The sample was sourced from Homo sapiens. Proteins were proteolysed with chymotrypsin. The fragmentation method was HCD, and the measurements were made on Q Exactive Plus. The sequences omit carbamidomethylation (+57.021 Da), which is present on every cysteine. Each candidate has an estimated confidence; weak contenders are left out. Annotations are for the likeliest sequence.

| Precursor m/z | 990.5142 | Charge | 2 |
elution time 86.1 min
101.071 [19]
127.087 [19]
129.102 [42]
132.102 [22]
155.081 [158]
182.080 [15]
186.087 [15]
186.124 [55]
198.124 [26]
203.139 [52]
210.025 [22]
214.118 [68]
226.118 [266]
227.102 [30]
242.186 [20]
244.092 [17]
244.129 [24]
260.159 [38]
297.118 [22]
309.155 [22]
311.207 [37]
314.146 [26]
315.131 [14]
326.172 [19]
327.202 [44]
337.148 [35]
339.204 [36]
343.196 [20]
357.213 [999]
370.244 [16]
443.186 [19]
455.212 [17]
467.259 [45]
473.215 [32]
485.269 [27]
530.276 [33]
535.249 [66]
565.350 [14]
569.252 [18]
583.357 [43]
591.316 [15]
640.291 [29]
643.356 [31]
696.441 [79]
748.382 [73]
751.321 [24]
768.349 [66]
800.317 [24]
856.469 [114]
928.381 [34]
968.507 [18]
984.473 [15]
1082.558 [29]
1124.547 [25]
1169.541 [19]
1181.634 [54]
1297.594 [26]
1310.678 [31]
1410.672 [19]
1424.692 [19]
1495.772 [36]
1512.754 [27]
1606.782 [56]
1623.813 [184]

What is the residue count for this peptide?
Residue count: 18.

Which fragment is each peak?
132.102 -> y1 | 203.139 -> y2 | 260.159 -> y3 | 357.213 -> y4 | 485.269 -> y5 | 1124.547 -> y11 | 214.118 -> b2 | 327.202 -> b3 | 583.357 -> b5 | 696.441 -> b6 | 856.469 -> b7 | 1082.558 -> b9 | 1181.634 -> b10 | 591.316 -> b10(2+) | 1310.678 -> b11 | 1495.772 -> b13 | 748.382 -> b13(2+) | 1623.813 -> b14 | 339.204 -> y4-H2O | 565.350 -> b5-H2O | 1606.782 -> b14-NH3 | 186.124 -> a2 | 127.087 -> int. PG-CO | 155.081 -> int. PG | 186.087 -> int. NA | 198.124 -> int. QP-CO | 226.118 -> int. QP | 227.102 -> int. PE | 242.186 -> int. LK | 244.092 -> int. EN | 297.118 -> int. ENA-H2O | 314.146 -> int. NAQ | 315.131 -> int. ENA | 326.172 -> int. PEV | 370.244 -> int. LKQ | 443.186 -> int. ENAQ | 455.212 -> int. PEVE | 530.276 -> int. KQIC | 569.252 -> int. PEVEN | 640.291 -> int. PEVENA | 101.071 -> imm(Q)

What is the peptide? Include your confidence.
NVLKQICPEVENAQPGAL - 99%

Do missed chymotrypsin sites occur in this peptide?
1, on the C-terminal side of L3.

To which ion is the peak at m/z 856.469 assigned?
m/z 856.469: b7, the first 7 residues (NVLKQIC), charge 1+.

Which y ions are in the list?
y1, y2, y3, y4, y5 and y11.